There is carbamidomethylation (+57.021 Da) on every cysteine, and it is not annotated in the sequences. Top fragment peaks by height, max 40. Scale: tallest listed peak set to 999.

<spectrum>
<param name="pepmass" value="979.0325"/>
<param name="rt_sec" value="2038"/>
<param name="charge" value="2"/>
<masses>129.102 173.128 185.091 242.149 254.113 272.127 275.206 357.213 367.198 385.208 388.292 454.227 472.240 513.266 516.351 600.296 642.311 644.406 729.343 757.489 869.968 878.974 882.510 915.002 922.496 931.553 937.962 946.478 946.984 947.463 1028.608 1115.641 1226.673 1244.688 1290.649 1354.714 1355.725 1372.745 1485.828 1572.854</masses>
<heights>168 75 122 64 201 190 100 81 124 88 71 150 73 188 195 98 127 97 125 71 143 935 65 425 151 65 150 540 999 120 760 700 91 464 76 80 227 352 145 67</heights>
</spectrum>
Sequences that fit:
- ISPSSLQESPSSLQGALKK (0.99)
Modifications: none
Formula: C84H145N23O30
Precursor error: -1.2 ppm
Bonds covered: 14 of 18
Observed mass: 1956.050 Da
Order not shown by the fragments: P3-S4, G15-A16
Identified fragments: 878.974 is y17 2+ | 1028.608 is y10 | 1115.641 is y11 | 1244.688 is y12 | 1372.745 is y13 | 1355.725 is y13-NH3 | 516.351 is y5 | 513.266 is int PSSLQ | 129.102 is y1-H2O | 922.496 is y18 2+ | 454.227 is b5-H2O | 1485.828 is y14 | 869.968 is y17-H2O 2+ | 642.311 is int PSSLQE | 367.198 is b4-H2O | 185.091 is int SP | 275.206 is y2 | 644.406 is y6 | 1226.673 is y12-H2O | 385.208 is b4 | 357.213 is a4 | 1354.714 is y13-H2O | 173.128 is a2 | 472.240 is b5 | 388.292 is y3 | 757.489 is y7 | 1572.854 is y15 | 931.553 is y9 | 242.149 is int LQ

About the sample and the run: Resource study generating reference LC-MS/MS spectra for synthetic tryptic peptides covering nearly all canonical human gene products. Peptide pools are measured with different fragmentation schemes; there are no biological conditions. Recorded for this sample: run type: standard. Fragmentation used: HCD. No biological sample was used; the peptides were synthesised.